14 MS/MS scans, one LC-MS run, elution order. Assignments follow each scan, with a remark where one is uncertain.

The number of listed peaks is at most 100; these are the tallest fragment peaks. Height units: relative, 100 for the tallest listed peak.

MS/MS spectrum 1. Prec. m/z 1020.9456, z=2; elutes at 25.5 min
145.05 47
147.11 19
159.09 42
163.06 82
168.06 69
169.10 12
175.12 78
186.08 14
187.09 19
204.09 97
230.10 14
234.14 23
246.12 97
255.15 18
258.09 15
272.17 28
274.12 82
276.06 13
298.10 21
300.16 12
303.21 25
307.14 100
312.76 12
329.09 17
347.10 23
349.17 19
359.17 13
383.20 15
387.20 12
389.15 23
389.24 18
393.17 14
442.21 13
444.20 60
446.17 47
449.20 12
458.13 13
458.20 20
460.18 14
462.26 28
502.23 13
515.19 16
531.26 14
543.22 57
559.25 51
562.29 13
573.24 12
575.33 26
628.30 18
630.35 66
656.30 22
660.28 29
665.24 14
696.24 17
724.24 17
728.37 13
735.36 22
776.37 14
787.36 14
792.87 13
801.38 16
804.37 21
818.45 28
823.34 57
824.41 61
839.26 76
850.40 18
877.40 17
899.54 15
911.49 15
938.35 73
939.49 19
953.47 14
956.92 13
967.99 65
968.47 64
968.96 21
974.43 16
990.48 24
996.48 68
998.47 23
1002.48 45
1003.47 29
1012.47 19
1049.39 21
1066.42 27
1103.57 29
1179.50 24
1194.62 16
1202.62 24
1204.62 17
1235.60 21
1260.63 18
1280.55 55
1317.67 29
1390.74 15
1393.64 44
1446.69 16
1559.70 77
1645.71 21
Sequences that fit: {"C(+57.02)GQ(-17.03)EEHDVLLSNEEDRK": "40%"}
Neutral mass: 2039.877 Da
Fragment assignments:
839.26,b7
1317.67,y11
1103.57,y9
303.21,y2
990.48,y8
1202.62,y10
147.11,y1
724.24,b6
877.40,y7
329.09,b3
696.24,a6
458.13,b4

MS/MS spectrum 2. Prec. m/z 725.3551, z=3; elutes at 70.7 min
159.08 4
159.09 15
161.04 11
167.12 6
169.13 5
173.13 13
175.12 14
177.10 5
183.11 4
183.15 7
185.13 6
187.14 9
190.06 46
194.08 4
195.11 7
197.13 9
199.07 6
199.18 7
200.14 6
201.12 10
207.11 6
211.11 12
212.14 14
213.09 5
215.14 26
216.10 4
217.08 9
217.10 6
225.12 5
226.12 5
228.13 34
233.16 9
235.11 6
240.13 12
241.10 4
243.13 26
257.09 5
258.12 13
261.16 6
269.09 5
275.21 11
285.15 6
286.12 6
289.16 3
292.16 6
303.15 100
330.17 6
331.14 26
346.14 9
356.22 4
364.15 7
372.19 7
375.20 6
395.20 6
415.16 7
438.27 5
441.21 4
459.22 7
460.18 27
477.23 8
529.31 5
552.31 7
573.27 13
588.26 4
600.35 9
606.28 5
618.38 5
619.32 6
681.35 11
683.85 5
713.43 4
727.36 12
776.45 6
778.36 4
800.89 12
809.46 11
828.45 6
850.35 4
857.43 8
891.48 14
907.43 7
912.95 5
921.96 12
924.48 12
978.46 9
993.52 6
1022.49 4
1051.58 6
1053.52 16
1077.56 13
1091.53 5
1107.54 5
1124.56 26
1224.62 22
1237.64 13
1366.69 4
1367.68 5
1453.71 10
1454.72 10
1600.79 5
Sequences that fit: {"ESLQDLAAERGDVEREAER isolated at M+1": "40%"}
Neutral mass: 2173.043 Da (M+1 peak)
Fragment assignments:
175.12,y1
800.89,y14 2+
217.08,b2
330.17,b3
395.20,y6 2+
199.07,b2-H2O
375.20,y3
683.85,b13-H2O 2+
1600.79,y14
1022.49,y18 2+

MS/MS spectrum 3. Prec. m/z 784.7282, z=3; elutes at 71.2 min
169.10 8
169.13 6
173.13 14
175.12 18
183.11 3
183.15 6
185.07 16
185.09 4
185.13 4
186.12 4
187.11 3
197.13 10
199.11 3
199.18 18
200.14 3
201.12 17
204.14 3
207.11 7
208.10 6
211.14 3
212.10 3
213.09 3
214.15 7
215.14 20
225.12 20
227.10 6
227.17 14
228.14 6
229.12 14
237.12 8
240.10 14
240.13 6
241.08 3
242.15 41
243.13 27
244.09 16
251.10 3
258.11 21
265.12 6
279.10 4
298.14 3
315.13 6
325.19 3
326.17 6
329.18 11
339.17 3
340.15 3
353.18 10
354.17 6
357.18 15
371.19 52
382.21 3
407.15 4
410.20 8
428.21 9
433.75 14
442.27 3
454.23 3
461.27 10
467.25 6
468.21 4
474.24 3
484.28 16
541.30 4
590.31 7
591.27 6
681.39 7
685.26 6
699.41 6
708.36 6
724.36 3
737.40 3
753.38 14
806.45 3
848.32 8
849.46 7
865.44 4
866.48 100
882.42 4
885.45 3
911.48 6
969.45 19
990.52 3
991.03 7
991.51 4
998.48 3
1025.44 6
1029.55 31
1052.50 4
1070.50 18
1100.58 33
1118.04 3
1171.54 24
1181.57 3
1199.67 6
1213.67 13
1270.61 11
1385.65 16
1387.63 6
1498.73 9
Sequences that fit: {"IQEIIEQLDVTTSEYEKEK(+57.02)": "70%"}
Neutral mass: 2351.163 Da
Fragment assignments:
371.19,b3
242.15,b2
1171.54,y9
225.12,b2-NH3
969.45,y7
1070.50,y8
484.28,b4
1385.65,y11
357.18,internal-QLD
753.38,y5
1270.61,y10
461.27,y3
353.18,b3-H2O
1498.73,y12
214.15,a2
590.31,y4
467.25,b4-NH3
354.17,b3-NH3
1052.50,y8-H2O
991.51,y16 2+
186.12,y1-H2O
882.42,y6
187.11,y1-NH3
204.14,y1

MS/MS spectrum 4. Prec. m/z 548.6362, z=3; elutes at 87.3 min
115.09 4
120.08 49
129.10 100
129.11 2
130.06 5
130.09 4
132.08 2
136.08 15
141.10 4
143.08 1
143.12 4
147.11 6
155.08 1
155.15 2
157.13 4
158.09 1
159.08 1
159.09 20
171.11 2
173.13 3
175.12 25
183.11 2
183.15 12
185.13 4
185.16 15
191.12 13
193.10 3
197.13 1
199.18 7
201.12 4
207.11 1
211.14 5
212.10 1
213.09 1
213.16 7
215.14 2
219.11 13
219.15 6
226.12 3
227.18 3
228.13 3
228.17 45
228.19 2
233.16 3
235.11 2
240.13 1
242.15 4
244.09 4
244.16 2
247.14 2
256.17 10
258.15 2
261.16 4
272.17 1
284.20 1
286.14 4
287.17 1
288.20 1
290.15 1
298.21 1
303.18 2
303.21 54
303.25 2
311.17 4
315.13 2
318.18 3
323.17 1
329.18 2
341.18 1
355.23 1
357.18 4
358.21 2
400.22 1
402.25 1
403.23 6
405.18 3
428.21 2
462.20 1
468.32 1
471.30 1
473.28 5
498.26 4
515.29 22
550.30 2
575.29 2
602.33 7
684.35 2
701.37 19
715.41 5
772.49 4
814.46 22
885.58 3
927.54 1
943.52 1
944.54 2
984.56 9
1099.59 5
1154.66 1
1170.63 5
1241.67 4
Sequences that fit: {"(+57.02)-VVFAADGILWPDKR": "70%"}
Neutral mass: 1642.887 Da
Fragment assignments:
129.10,a1
303.21,y2
120.08,F immonium
228.17,a2
175.12,y1
515.29,y4
814.46,y6
159.09,W immonium
701.37,y5
219.11,internal-FA
191.12,internal-FA-CO
256.17,b2
984.56,y8
199.18,internal-IL-CO
403.23,b3
219.15,internal-VF-CO
1099.59,y9
1170.63,y10
143.12,internal-GI-CO
244.09,internal-ADG
357.18,internal-ADGI
115.09,internal-AA-CO
498.26,y4-NH3
1241.67,y11
227.18,internal-IL
405.18,internal-FAAD
318.18,internal-VFA
315.13,internal-AADG
550.30,y9 2+
247.14,internal-VF
684.35,y5-NH3
171.11,internal-GI
143.08,internal-AA
213.09,internal-PD
943.52,b9
927.54,y7
284.20,internal-GIL
158.09,y1-NH3

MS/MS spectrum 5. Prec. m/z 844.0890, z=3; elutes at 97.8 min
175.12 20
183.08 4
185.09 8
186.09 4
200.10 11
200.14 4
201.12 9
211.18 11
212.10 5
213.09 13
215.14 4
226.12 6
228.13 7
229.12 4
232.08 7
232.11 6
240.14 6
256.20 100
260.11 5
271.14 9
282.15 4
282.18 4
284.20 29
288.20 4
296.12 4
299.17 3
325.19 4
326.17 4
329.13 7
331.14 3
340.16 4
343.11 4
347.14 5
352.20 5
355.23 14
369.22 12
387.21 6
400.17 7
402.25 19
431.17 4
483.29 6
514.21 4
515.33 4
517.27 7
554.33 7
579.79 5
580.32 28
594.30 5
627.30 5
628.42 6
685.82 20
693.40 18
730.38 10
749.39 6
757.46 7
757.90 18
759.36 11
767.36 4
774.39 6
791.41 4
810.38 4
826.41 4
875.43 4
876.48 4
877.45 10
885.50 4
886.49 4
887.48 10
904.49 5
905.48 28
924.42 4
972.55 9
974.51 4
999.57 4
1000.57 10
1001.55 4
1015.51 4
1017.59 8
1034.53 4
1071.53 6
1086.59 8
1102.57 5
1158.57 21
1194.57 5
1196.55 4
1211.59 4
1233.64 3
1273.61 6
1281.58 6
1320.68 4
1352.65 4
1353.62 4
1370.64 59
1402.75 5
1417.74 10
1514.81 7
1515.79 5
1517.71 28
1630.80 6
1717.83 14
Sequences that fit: {"(+57.02)-LIAQAC(+57.02)VSIFPDSGHFNVDNIR": "70%"}
Neutral mass: 2529.245 Da
Fragment assignments:
256.20,a2
1370.64,y12
284.20,b2
1517.71,y13
1158.57,y10
685.82,y12 2+
175.12,y1
402.25,y3
355.23,b3
1717.83,y15
213.09,internal-PD
200.10,internal-AQ
759.36,y13 2+
877.45,y7
730.38,y6
201.12,internal-SI
271.14,internal-AQA
185.09,internal-PD-CO
228.13,internal-NI
329.13,internal-C(+57.02)VS-H2O
517.27,y4
554.33,b5
232.08,internal-AC(+57.02)
1630.80,y14
232.11,internal-C(+57.02)V-CO
1071.53,y9
483.29,b4
347.14,internal-C(+57.02)VS
260.11,internal-C(+57.02)V
579.79,y10 2+
200.14,internal-NI-CO
288.20,y2
431.17,internal-AQAC(+57.02)
1353.62,y12-NH3
331.14,internal-AC(+57.02)V

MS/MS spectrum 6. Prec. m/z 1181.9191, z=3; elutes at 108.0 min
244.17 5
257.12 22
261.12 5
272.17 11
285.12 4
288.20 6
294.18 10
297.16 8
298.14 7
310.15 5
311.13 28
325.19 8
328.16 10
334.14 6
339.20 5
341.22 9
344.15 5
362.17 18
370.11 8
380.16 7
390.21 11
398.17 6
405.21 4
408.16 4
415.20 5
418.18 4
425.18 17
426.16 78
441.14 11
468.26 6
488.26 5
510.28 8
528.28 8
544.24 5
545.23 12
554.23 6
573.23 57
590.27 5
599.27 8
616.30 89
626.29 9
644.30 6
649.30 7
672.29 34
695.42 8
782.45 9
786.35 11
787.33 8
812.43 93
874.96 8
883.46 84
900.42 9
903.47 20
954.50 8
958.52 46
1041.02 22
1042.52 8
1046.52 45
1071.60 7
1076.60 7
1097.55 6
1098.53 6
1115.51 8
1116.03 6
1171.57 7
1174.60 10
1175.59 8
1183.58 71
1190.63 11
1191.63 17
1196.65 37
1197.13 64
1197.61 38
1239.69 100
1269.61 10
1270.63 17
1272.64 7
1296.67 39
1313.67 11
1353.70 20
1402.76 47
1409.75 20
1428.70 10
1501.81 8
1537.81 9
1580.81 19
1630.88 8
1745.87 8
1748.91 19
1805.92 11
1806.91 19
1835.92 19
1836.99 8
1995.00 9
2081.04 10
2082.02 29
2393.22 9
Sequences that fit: unassigned
Neutral mass: 3542.735 Da

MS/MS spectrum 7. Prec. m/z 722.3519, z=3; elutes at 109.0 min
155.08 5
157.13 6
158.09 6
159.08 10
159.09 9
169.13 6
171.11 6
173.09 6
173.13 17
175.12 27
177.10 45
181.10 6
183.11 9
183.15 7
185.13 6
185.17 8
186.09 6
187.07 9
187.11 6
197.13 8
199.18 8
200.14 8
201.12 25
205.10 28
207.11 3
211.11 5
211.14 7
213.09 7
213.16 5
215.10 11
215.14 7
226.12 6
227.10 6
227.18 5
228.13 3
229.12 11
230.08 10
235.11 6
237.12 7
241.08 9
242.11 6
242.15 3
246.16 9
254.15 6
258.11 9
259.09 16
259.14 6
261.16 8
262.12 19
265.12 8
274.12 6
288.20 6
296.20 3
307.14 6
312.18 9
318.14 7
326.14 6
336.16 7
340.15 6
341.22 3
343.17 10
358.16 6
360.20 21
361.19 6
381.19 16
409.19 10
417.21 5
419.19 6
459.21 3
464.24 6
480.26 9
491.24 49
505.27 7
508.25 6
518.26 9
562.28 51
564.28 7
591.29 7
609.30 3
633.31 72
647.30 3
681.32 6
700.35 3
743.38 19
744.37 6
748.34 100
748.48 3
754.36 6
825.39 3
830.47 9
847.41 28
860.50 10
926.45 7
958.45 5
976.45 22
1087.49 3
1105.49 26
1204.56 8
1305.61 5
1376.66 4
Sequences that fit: {"AVAAAKDAFENGEWGRMNAR isolated at M+1": "60%"}
Neutral mass: 2164.034 Da (M+1 peak)
Fragment assignments:
491.24,y4
175.12,y1
360.20,y3
343.17,y3-NH3
246.16,y2
159.09,W immonium
564.28,b12-H2O 2+
158.09,y1-NH3
171.11,b2
242.15,b3

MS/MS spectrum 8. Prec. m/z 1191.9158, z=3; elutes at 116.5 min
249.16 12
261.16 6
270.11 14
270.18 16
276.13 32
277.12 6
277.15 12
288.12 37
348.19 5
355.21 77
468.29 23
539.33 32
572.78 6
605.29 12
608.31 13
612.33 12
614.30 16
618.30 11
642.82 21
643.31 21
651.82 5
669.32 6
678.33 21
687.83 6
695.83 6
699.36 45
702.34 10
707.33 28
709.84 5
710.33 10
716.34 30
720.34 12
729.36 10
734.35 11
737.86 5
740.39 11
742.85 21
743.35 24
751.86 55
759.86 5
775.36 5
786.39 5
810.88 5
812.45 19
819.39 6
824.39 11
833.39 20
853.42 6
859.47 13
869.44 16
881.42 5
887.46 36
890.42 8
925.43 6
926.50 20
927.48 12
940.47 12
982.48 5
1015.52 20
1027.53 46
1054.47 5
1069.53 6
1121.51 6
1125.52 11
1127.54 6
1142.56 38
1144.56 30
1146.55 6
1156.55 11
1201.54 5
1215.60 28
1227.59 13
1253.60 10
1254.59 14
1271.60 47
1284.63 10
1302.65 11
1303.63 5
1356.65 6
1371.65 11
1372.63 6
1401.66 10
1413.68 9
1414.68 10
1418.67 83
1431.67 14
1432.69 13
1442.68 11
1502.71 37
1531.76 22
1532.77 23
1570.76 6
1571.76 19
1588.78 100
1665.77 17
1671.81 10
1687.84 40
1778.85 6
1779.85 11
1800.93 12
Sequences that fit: unassigned
Neutral mass: 3572.726 Da

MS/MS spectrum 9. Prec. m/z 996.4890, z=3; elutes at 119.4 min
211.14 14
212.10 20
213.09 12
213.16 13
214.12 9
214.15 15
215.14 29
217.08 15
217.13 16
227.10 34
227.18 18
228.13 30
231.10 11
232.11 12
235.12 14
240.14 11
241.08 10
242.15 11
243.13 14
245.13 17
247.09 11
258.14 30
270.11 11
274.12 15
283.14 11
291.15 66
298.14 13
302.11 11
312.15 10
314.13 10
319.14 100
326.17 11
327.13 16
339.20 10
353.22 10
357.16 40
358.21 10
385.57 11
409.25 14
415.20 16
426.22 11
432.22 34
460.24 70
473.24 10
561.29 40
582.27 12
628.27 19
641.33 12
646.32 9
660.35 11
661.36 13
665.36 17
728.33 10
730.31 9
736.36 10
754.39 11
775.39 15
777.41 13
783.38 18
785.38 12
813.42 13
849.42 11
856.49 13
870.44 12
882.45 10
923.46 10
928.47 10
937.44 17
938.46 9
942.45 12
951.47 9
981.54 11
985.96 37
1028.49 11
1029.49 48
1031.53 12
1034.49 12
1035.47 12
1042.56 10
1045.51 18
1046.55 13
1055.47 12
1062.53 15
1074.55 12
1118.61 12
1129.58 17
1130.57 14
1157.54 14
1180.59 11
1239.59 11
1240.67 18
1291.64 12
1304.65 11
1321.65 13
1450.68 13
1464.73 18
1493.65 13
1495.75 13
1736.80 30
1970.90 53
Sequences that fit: {"(+57.02)-NFLIEPFVPHSQAEEFYVC(+57.02)IYATR": "55%"}
Neutral mass: 2986.445 Da
Fragment assignments:
319.14,b2
291.15,a2
1970.90,y16
985.96,y16 2+
432.22,b3
1736.80,y14
783.38,y6
1045.51,y8
937.44,y15 2+
415.20,b3-NH3
1157.54,y19 2+
1450.68,y11
1028.49,y8-NH3
1239.59,b20 2+
754.39,b6-NH3
302.11,b2-NH3
473.24,internal-EPFV
882.45,y7

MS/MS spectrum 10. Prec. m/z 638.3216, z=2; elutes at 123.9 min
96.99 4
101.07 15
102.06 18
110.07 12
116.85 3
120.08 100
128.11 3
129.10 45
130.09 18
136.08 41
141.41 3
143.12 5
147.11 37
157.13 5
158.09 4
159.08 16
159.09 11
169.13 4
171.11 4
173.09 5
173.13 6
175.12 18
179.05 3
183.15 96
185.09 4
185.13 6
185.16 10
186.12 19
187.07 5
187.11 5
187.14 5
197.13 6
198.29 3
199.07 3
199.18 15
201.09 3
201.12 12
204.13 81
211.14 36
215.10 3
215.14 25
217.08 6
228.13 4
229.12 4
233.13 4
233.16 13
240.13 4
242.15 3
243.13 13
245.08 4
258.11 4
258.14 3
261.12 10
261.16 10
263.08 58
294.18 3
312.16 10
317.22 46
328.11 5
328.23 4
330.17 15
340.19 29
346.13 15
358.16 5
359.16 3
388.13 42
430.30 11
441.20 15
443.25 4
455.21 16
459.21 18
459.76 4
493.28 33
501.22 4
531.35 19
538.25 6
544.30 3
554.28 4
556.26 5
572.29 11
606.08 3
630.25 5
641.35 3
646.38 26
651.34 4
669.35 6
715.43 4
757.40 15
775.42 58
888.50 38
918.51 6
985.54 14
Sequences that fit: {"C(+39.99)FPLEDTLLGK": "75%"}
Neutral mass: 1274.629 Da
Fragment assignments:
120.08,F immonium
183.15,internal-PL-CO
204.13,y2
775.42,y7
263.08,a2
317.22,y3
129.10,y1-H2O
388.13,b3
888.50,y8
147.11,y1
211.14,internal-PL
493.28,y9 2+
340.19,internal-PLE
646.38,y6
215.14,internal-TL
531.35,y5
186.12,y2-H2O
459.21,internal-LEDT
102.06,E immonium
130.09,y1-NH3
455.21,internal-PLED
330.17,internal-DTL
346.13,internal-EDT
757.40,y7-H2O
243.13,internal-LE
430.30,y4
312.16,internal-DTL-H2O
217.08,internal-DT
197.13,internal-TL-H2O
669.35,internal-PLEDTL
328.11,internal-EDT-H2O
556.26,internal-PLEDT
187.11,y2-NH3
358.16,internal-LED
187.14,internal-TL-CO
143.12,internal-LG-CO
630.25,b5
443.25,internal-DTLL
245.08,internal-ED
171.11,internal-LG
501.22,b4
199.07,internal-DT-H2O

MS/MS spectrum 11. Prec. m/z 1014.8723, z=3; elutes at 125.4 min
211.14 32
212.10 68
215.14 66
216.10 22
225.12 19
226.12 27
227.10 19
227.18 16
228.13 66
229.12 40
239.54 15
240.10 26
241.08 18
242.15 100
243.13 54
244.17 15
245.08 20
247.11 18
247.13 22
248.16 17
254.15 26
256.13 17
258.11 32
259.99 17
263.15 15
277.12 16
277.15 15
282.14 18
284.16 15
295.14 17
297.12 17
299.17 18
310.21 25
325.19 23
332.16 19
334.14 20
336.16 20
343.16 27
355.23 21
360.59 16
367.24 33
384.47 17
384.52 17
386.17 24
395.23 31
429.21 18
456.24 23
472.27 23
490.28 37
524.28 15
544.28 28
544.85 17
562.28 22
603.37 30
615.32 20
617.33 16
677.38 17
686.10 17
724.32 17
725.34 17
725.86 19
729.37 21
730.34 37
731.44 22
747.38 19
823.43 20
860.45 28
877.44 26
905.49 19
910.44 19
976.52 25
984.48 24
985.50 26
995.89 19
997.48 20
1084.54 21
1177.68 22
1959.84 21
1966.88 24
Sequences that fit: {"QLYNLDIIQQEYINDYGLIQIELTK isolated at M+2": "80%"}
Neutral mass: 3041.595 Da (M+2 peak)
Fragment assignments:
242.15,b2
730.34,b6-NH3
490.28,y4
603.37,y5
860.45,b7
1177.68,y10
731.44,y6
729.37,b6-H2O
615.32,b5-NH3
225.12,b2-NH3
248.16,y2

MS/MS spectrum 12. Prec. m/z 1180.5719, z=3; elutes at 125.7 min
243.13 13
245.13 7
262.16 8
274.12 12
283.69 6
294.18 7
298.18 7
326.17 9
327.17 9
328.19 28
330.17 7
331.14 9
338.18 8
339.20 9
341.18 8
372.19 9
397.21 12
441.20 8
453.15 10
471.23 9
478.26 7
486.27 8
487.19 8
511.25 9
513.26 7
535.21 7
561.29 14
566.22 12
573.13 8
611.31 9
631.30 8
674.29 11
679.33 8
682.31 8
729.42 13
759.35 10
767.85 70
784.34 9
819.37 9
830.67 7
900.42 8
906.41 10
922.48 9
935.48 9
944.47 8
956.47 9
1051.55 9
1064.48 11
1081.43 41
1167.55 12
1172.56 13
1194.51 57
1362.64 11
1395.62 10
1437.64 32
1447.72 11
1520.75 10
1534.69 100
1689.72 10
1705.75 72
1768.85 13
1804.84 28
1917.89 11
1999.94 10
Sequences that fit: {"VDLWC(+57.02)IGVLC(+57.02)YELLVGNPPFESASHNETYR isolated at M+1": "90%"}
Elemental formula: C159H236N40O48S2
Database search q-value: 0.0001
From protein: Aurora kinase B (AURKB, Q96GD4)
Neutral mass: 3538.694 Da (M+1 peak)
Fragment assignments:
1534.69,y13
1705.75,y15
767.85,y13 2+
1437.64,y12
1804.84,y16
328.19,b3
243.13,internal-EL
274.12,internal-C(+57.02)I
1917.89,y17
674.29,b5
1064.48,y9
906.41,y7
453.15,internal-C(+57.02)YE
819.37,y6
331.14,internal-C(+57.02)IG
471.23,internal-PPFE
682.31,y5
338.18,y2
245.13,internal-PF

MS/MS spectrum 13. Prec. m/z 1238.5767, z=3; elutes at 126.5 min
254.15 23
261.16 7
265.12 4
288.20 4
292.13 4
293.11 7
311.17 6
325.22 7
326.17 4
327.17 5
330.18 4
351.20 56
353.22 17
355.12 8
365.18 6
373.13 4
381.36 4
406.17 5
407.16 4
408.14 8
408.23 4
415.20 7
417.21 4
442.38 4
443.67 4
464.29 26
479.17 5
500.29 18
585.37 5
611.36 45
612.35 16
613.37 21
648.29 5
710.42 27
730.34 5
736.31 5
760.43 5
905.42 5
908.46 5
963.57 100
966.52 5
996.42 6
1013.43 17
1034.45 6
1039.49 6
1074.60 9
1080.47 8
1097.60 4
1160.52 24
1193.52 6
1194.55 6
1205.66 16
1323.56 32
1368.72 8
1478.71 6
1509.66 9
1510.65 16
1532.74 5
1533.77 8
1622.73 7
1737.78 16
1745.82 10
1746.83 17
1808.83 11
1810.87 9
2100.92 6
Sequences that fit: {"GADEEQVFHFYWLDAYEDQYNQPGVVFLFGK isolated at M+2": "95%"}
Elemental formula: C176H235N39O51
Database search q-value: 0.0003
From protein: DNA polymerase alpha catalytic subunit (POLA1, P09884)
Neutral mass: 3712.708 Da (M+2 peak)
Fragment assignments:
963.57,y9
351.20,y3
611.36,y5
1323.56,b11
710.42,y6
464.29,y4
1160.52,b10
254.15,internal-PGV
613.37,internal-PGVVFL
500.29,internal-PGVVF
353.22,internal-PGVV
1013.43,b9
1510.65,b12 M+1
1205.66,y11
1737.78,b14
1745.82,b29-H2O 2+
1074.60,y10-NH3
1509.66,b12
408.14,internal-YED
355.12,b4-H2O
1368.72,y12
293.11,internal-YE
261.16,internal-FL
415.20,internal-WLD
1622.73,b13
996.42,b9-NH3
2100.92,b17
1532.74,y25-H2O 2+
479.17,internal-DAYE
406.17,internal-QYN
408.23,internal-FLF
265.12,internal-YE-CO
373.13,b4

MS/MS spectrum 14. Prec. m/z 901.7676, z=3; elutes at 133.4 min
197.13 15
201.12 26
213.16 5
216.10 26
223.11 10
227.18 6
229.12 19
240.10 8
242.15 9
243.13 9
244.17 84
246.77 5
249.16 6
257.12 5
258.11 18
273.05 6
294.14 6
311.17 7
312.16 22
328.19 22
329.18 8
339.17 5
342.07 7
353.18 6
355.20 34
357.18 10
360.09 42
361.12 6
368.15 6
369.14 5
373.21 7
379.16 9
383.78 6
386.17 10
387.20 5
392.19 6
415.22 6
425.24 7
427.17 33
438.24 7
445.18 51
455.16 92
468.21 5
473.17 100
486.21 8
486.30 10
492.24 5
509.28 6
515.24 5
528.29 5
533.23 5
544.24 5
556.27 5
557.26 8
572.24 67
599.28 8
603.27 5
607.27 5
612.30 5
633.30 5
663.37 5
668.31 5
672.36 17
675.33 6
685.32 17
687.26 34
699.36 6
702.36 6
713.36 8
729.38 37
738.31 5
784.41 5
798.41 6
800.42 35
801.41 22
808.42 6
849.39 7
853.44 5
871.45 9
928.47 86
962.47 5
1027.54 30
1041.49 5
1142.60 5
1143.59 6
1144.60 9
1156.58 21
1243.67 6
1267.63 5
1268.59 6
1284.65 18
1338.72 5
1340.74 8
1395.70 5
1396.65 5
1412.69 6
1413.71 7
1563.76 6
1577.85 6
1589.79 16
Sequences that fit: {"C(+39.99)ESLVDIYSQLQQEVGAAGGELEPK": "75%"}
Neutral mass: 2702.281 Da
Fragment assignments:
473.17,b4
455.16,b4-H2O
928.47,y10
244.17,y2
572.24,b5
445.18,a4
360.09,b3
729.38,y7
800.42,y8
687.26,b6
355.20,y3-H2O
1027.54,y11
201.12,internal-SL
216.10,internal-SQ
328.19,internal-LVD
1156.58,y12
229.12,internal-DI
1284.65,y13
258.11,internal-QE
672.36,y6
386.17,internal-QQE
357.18,internal-QEV
486.30,y4
242.15,internal-QL
871.45,y9
379.16,internal-YSQ
243.13,internal-EL
240.10,internal-QE-H2O
329.18,internal-SQL
1413.71,y14 M+1
373.21,y3
342.07,b3-H2O
311.17,internal-SQL-H2O
368.15,internal-QQE-H2O
273.05,b2
415.22,internal-SLVD
1412.69,y14
853.44,y9-H2O
544.24,a5
1267.63,y13-NH3
339.17,internal-QEV-H2O
213.16,internal-LV
257.12,internal-QQ

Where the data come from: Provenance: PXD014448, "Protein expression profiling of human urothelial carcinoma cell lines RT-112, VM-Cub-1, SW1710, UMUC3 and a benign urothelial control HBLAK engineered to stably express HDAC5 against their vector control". Taxonomy: Homo sapiens. Conditions of this sample: strain: UM-UC-3; material: cultured cells; genotype: HDAC5 overexpression (lentiviral); health: urothelial carcinoma; medium: DMEM GlutaMAX with 10% fetal calf serum. Protein cleavage by trypsin. For these measurements the instrument was Q Exactive and fragmentation was done by HCD.